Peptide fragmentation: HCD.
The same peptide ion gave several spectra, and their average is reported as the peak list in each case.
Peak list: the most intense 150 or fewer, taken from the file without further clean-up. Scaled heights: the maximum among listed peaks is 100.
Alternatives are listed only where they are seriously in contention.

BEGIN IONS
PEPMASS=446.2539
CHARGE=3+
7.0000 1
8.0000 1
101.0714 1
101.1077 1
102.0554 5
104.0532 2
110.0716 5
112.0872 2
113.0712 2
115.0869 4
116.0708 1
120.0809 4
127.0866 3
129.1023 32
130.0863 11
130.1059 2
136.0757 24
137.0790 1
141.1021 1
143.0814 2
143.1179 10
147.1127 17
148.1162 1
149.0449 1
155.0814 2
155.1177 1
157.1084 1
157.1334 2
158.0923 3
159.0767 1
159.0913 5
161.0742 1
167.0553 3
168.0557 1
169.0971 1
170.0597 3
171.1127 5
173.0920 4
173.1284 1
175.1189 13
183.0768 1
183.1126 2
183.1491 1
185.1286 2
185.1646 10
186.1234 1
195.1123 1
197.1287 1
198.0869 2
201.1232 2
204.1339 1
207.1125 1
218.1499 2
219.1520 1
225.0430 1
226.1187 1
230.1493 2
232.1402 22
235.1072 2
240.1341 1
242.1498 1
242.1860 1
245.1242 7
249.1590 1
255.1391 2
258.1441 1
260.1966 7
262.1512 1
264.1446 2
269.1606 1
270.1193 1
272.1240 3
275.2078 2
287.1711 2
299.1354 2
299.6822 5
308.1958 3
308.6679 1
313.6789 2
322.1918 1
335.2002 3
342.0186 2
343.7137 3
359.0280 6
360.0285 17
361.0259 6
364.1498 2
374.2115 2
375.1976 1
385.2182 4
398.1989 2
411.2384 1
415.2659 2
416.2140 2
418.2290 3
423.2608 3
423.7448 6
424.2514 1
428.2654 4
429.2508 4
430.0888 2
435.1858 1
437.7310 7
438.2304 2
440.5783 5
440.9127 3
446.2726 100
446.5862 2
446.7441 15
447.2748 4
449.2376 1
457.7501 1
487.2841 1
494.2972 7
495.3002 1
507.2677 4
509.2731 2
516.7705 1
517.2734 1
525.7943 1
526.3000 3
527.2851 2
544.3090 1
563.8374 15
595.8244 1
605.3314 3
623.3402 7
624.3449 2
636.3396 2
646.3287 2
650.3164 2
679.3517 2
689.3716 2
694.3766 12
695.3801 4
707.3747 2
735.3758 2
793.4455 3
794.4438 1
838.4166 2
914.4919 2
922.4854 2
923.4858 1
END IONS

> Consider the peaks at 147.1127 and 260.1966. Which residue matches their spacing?
The difference is 113.0839, which corresponds to leucine or isoleucine (L/I), residue mass 113.0841.

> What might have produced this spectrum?
KGTKEVAEAYLK
Confidence: 99%

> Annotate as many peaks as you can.
101.1077 is a1; 102.0554 is imm(E); 129.1023 is y1-H2O; 130.0863 is y1-NH3; 130.1059 is y1-H2O iso1; 136.0757 is imm(Y); 137.0790 is imm(Y) iso1; 147.1127 is y1; 148.1162 is y1 iso1; 169.0971 is b2-NH3; 186.1234 is b2; 242.1860 is y2-H2O; 260.1966 is y2; 264.1446 is b5-NH3^2; 269.1606 is b3-H2O; 272.1240 is int. AEA; 287.1711 is b3; 313.6789 is b6-NH3^2; 322.1918 is b6^2; 364.1498 is int. EAY; 415.2659 is b4; 416.2140 is int. GTKE; 423.2608 is y3; 435.1858 is int. AEAY; 440.5783 is parent-NH3^3; 440.9127 is parent-NH3^3 iso1; 449.2376 is b9-NH3^2; 457.7501 is b9^2; 494.2972 is y4; 495.3002 is y4 iso1; 525.7943 is y9^2; 526.3000 is b5-H2O; 527.2851 is b5-NH3; 544.3090 is b5; 595.8244 is b11^2; 605.3314 is y5-H2O; 623.3402 is y5; 624.3449 is y5 iso1; 694.3766 is y6; 695.3801 is y6 iso1; 793.4455 is y7; 794.4438 is y7 iso1; 914.4919 is b9; 922.4854 is y8; 923.4858 is y8 iso1

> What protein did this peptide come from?
Sulfate-binding protein (sbp, P0AG78), residues 252 to 263.